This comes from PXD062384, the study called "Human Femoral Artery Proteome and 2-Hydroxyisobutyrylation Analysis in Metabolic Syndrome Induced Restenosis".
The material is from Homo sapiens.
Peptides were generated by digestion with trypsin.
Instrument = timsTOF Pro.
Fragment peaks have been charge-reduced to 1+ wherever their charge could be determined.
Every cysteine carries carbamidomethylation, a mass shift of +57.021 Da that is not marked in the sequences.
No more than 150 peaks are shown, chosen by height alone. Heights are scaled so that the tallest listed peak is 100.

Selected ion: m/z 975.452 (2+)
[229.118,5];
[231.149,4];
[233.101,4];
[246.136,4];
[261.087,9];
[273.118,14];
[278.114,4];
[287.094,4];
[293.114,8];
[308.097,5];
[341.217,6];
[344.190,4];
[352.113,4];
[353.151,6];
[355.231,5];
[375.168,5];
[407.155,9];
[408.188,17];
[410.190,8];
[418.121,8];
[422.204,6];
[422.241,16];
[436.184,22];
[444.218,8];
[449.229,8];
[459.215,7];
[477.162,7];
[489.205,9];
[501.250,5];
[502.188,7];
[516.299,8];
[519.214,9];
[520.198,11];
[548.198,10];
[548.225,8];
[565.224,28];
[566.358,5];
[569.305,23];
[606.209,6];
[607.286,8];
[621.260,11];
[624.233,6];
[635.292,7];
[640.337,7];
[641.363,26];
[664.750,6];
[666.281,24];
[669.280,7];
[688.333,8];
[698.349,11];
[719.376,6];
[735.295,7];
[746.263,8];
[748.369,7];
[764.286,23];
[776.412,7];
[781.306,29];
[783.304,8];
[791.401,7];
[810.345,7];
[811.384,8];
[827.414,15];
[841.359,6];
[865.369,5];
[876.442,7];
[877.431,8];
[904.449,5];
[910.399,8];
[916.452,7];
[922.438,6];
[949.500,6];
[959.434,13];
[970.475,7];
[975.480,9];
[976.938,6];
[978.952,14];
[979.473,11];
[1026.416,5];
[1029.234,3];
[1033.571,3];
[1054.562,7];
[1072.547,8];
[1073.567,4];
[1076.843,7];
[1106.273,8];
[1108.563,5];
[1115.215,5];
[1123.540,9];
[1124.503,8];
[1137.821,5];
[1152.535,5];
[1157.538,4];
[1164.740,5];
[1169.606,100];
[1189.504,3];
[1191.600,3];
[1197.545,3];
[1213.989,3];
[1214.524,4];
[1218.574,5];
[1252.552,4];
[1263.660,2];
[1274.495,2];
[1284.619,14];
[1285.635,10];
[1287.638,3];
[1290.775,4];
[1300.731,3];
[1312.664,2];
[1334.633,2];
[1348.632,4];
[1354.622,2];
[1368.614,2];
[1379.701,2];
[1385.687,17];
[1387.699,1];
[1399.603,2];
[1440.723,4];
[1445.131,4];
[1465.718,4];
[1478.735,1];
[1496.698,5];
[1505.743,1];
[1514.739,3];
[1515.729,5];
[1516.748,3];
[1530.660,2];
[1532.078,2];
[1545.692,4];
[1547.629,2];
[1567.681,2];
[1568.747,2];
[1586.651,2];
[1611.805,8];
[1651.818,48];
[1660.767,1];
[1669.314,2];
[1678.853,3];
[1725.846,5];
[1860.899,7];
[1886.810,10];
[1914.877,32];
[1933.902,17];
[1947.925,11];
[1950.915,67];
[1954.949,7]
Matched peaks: b3 273.118 | int NYE 407.155 | a4 408.188 | y3 422.241 | b4 436.184 | b5-17 548.198 | b5 565.224 | y4 569.305 | b6 666.281 | y5 698.349 | int PFVQEF 748.369 | b7-17 764.286 | b7 781.306 | y8 1072.547 | b10 1124.503 | y9 1169.606 | b11 1252.552 | y10 1284.619 | y11 1385.687 | y12-18 1496.698 | y12 1514.739 | y12 13C 1515.729 | y13-17 1660.767
Possible peptides:
#1 SANYETDPFVQEFQFK - very high
Molecular formula: C90H124N20O29
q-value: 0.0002
Observed mass: 1948.889 Da